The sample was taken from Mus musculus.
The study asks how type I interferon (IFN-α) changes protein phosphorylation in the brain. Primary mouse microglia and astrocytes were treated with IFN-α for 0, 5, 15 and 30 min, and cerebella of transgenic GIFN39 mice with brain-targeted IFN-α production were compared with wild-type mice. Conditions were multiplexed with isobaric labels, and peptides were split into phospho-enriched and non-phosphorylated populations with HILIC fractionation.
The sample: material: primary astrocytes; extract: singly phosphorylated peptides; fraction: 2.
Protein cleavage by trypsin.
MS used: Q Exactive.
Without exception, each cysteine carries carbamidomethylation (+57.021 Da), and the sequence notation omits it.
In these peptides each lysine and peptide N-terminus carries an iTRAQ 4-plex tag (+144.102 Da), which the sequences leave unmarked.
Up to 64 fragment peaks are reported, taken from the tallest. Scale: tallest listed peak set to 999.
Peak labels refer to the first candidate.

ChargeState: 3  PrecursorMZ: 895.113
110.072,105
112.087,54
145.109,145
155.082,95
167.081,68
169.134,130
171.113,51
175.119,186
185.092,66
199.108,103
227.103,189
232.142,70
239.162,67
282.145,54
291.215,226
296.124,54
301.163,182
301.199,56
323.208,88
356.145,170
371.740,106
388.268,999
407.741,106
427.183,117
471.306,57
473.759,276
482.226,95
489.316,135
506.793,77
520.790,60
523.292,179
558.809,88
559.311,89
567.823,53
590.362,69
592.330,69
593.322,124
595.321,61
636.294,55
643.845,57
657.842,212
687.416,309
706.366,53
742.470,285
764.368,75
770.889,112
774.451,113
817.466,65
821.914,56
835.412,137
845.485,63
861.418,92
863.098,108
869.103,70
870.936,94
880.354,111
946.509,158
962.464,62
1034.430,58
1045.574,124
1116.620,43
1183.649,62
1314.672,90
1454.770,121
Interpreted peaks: 388.268 [y2], 687.416 [y5], 473.759 [b6 2+], 291.215 [y1], 657.842 [b10-H3PO4 2+], 227.103 [EP internal], 301.163 [b2-H2O], 523.292 [b7 2+], 356.145 [EPE internal], 946.509 [b6], 145.109 [intact tag], 835.412 [b13-H3PO4 2+], 489.316 [y3], 593.322 [b9-H3PO4 2+], 1045.574 [b7], 427.183 [PEEA internal], 774.451 [y6], 770.889 [b12-H3PO4 2+], 199.108 [PT internal], 870.936 [b14-H3PO4 2+], 1314.672 [b10-H3PO4], 559.311 [b8 2+ 13C], 558.809 [b8 2+], 232.142 [b1], 590.362 [y4], 167.081 [SP-H2O internal], 185.092 [SP internal], 817.466 [b5], 845.485 [y7], 471.306 [y3-H2O], 706.366 [b11-H3PO4 2+], 171.113 [VA internal], 1116.620 [b8]
Possible sequences:
1) SSPKEEVAS(+79.97)EPEEAASPTTPK, 99%
PTMs: phosphorylation on S9 | Monoisotopic mass: 2682.3003 Da | Share of listed intensity explained: 65% | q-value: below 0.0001 | Organism: Mus musculus | Neutral mass: 2682.317 Da | Stretches of unproven order: S2-E5, S9-A14